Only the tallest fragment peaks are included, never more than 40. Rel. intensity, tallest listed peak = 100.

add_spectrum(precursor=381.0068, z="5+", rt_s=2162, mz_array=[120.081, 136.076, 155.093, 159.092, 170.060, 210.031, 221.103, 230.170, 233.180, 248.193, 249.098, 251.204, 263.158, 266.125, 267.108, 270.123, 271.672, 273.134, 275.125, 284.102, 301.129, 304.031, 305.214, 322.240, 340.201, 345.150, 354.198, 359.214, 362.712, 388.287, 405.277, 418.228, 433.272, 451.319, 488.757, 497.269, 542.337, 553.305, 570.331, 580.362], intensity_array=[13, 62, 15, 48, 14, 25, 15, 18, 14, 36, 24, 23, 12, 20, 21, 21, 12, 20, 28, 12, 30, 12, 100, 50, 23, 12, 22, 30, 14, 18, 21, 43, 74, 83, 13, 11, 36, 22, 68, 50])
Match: [+304.2071]-QHHQWYHEK[+304.2071]
How sure: 0.99
PTMs: a TMTpro tag on the N-terminus and a TMTpro tag on K9
Chemical formula: C75[13C]14H127N21[15N]4O21
Monoisotopic mass: 1899.9989 Da
Intensity explained: 68%
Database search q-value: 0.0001
Annotation: 451.32 [y1], 580.36 [y2], 359.21 [y3(2+)], 433.27 [b1], 570.33 [b2], 354.20 [b3(2+)], 418.23 [b4(2+)], 553.31 [b2-17], 405.28 [a1], 542.34 [a2], 249.10 [internal HE-18], 266.13 [internal HQ], 267.11 [internal HE], 273.13 [internal YH-28], 275.13 [internal HH], 301.13 [internal YH], 136.08 [immonium Y], 159.09 [immonium W], 305.21 [cleaved tag]

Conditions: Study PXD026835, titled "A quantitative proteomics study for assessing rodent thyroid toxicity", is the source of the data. Sample source (organism): Rattus norvegicus. Experimental condition: strain: Wistar (RjHan:WI), male; material: liver; fraction: 2. Protein digestion was performed with trypsin. Fragmentation by HCD; spectra measured on Q Exactive HF.